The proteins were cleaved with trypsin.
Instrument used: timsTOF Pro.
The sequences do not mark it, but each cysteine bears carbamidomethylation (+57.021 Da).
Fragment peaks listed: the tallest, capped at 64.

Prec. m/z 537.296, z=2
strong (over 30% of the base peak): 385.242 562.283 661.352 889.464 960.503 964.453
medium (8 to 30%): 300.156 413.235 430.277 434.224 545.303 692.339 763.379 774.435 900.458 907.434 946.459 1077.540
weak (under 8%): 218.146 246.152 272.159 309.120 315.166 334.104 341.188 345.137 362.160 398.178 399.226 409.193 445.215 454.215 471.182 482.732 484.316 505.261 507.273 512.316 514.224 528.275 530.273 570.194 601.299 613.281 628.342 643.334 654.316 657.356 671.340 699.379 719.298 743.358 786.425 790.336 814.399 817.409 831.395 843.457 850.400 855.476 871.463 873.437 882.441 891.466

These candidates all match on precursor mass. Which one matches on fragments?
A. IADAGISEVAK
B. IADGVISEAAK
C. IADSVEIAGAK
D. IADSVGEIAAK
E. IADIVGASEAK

Chosen: E (IADIVGASEAK). b and y ions with a match: 6 for A, 6 for B, 5 for C, 5 for D and 9 for E.

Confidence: 99%
Peak identities: 661.352 is y7, 889.464 is y9, 562.283 is y6, 960.503 is y10, 385.242 is a4, 300.156 is b3, 774.435 is y8, 434.224 is y4, 413.235 is b4, 399.226 is int ADIV, 505.261 is y5, 643.334 is y7-H2O, 315.166 is int VGAS, 272.159 is a3